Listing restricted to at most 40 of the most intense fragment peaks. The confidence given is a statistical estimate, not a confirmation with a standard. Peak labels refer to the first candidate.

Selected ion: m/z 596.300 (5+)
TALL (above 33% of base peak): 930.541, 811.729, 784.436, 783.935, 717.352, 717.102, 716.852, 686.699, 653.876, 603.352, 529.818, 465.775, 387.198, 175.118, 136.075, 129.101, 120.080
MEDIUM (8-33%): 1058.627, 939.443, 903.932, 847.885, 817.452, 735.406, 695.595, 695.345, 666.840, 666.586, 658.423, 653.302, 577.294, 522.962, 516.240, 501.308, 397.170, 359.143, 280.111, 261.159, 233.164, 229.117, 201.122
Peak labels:
175.12  y_1 +R
387.20  y_3 +PD
516.24  y_4 +E
653.30  y_5 +H
577.29  y_9²⁺
903.93  y_14²⁺
939.44  y_15²⁺ +A
811.73  y_21³⁺
201.12  b_2 +LS
695.35  b_19³⁺
120.08  imm F
136.08  imm Y
Possible peptides:
1. LSDTKAAGEVKALDDFYKMLQHEPDR, probability 90%
Mods: none | Molecular formula: C130H205N35O43S | Calculated monoisotopic mass: 2976.4651 Da | From protein: Protein pelota homolog (PELO, Q9BRX2) | Residues: 266-291 | Protein's organism: Homo sapiens | Order not fixed by the main ion series: L1-S2, D3-K5, A6-K11, L13-Y17, K18-M19, L20-Q21, P24-D25

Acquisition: The biological source of the sample is Homo sapiens. The study asks whether N-terminal cysteine proteins are acetylated by NatA or oxidised by the oxygen-sensing enzyme ADO. Here, FLAG-tagged JunB was immunoprecipitated from ADO knockout HAP1 cells treated with control siRNA or siRNA against NAA10 or NAA20, with two biological replicates each. The JunB N-terminal acetylation status was then determined by LC-MS/MS. Sample conditions: strain: HAP1; material: cells; genotype: ADO knockout, transfected with JUNB-FLAG plasmid; health: chronic myelogenous leukemia derived cell line; treatment: non-targeting control siRNA; dose: 25 nM siRNA; medium: IMDM; extract: JUNB-FLAG immunoprecipitation (Flag-Trap), Arg-C digest. Mass spectrometer: Orbitrap Eclipse. Fragmentation method: HCD.